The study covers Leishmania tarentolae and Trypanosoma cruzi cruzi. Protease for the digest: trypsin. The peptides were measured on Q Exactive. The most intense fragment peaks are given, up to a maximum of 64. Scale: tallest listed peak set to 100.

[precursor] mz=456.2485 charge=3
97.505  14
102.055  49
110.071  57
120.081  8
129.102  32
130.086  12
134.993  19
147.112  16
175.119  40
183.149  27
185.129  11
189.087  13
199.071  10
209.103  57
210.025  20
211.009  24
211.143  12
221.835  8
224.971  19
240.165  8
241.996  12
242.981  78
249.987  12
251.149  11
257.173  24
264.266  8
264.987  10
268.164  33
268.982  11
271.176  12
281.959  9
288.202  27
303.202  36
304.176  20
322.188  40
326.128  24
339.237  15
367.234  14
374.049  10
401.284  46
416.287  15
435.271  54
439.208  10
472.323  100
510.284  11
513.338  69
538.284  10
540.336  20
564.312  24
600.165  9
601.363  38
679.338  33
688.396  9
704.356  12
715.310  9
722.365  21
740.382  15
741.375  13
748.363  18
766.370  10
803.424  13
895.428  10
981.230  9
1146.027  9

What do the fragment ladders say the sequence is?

The neutral mass is 1365.724 Da for the 3+ precursor at m/z 456.2485.

y series | from C-terminus | start H2O + H+ (19.018):
y1 175.119: +156.101 = R
y2 288.202: +113.083 = L/I
y3 401.284: +113.082 = L/I
y4 472.323: +71.039 = A
y5 601.363: +129.040 = E
y6 688.396: +87.033 = S
y7 803.424: +115.028 = D
Step from the last y ion to MH+: 563.31 = a gap that this step does not resolve

b ions: N-terminus first, starting mass one proton (1.007):
b2 209.103: +208.096 = a gap that fits A + H (order open)
b3 322.188: +113.085 = L/I
b4 435.271: +113.083 = L/I
b5 564.312: +129.041 = E
b6 679.338: +115.026 = D
b7 766.370: +87.032 = S

These steps get as far as {208.096}LLEDSEALLR, leaving the gaps open. I and L are not distinguished.

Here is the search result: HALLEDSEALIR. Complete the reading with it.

The gap of 208.096 is HA, calculated 208.096.
Whole peptide: calculated 1365.725 Da, measured 1365.724.

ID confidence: near certain, 99%
Ions assigned: {"E immonium": 102.055, "H immonium": 110.071, "y1": 175.119, "internal AL": 185.129, "b2": 209.103, "y2-NH3": 271.176, "y2": 288.202, "b3-H2O": 304.176, "b3": 322.188, "y3": 401.284, "b4": 435.271, "b8-H2O++": 439.208, "y4": 472.323, "b5": 564.312, "y5": 601.363, "b6": 679.338, "y6": 688.396, "b7-H2O": 748.363, "b7": 766.370, "y7": 803.424}